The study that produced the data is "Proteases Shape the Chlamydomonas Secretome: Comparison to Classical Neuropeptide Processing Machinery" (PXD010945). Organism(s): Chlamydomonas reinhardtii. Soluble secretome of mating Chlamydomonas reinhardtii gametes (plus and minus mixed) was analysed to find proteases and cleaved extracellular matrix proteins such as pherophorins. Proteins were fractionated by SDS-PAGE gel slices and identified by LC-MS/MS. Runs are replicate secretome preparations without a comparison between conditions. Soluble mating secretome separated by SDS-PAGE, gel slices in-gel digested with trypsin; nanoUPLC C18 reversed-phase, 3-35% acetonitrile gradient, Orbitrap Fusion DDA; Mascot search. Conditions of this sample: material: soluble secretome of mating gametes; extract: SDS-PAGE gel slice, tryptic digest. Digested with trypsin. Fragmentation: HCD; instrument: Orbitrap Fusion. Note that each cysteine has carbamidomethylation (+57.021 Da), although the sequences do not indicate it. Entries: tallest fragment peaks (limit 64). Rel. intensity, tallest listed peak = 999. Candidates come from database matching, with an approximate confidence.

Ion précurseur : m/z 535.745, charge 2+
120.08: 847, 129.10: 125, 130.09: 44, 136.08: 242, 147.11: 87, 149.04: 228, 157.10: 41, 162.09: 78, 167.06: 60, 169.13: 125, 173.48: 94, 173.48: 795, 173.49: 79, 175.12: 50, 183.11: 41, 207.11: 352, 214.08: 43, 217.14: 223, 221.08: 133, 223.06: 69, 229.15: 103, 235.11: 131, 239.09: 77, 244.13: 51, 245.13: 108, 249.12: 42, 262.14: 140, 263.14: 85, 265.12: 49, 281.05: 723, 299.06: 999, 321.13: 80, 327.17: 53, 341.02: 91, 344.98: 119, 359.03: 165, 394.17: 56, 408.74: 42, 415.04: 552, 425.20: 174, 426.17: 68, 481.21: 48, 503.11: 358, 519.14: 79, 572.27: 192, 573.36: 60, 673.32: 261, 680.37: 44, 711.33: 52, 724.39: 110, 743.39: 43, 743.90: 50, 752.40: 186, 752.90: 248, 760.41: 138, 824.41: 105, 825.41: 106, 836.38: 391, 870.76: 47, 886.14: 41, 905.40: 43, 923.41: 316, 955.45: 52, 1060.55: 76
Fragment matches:
mz,ion
147.11,y1
262.14,y2
425.20,y3
572.27,y4
673.32,y5
836.38,y6
923.41,y7
235.11,b2
129.10,y1-H2O
130.09,y1-NH3
244.13,y2-H2O
905.40,y7-H2O
481.21,b4-H2O
207.11,a2
426.17,FYD internal
120.08,imm F
136.08,imm Y
Proposed peptide: FSYTFYDK (99%)
Modifications: none
Theoretical neutral mass: 1069.4757 Da
Intensity explained: 33%
Bonds covered: 7 of 7
Species: Chlamydomonas reinhardtii
Order not fixed by the main ion series: none